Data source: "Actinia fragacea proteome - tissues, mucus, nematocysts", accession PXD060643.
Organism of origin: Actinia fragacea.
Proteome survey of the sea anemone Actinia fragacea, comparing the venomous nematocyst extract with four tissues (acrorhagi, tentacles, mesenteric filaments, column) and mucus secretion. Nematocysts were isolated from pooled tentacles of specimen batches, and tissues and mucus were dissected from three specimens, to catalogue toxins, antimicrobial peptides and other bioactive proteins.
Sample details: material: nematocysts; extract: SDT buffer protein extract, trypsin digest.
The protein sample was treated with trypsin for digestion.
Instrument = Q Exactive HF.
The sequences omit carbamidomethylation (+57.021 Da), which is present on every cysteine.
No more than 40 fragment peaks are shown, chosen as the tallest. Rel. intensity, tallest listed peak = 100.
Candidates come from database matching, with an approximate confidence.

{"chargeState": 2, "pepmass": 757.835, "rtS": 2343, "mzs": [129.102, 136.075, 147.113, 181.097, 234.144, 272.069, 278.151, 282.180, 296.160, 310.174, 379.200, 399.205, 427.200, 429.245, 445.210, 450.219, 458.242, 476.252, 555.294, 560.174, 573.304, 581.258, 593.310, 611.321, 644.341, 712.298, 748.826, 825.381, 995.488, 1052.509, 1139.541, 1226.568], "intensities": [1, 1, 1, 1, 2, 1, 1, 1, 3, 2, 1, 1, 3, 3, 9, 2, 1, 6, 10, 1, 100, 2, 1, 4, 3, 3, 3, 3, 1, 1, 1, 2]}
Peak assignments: 147.113 is y1 +K, 234.144 is y2 +S, 450.219 is y4 +TD, 581.258 is y5 +M, 712.298 is y6 +M, 825.381 is y7 +I, 995.488 is y9 +GI, 1052.509 is y10 +G, 1139.541 is y11 +S, 1226.568 is y12 +S, 129.102 is y1-18, 272.069 is b2-17, 560.174 is b6-17, 748.826 is p-18^2
Proposed peptide: QCSSGGIIMMTDSK
Estimated probability: 0.90
Alternative assignments: none
Molecular formula: C59H103N17O23S3
Calculated monoisotopic mass: 1513.6575 Da
Share of listed intensity explained: 14%
Bond coverage: 10 of 13
From protein: 26S proteasome non-ATPase regulatory subunit 1 (LOC116295565, A0A6P8I2Z3)
Order taken from the database: Q1-C2, G6-I7, T11-D12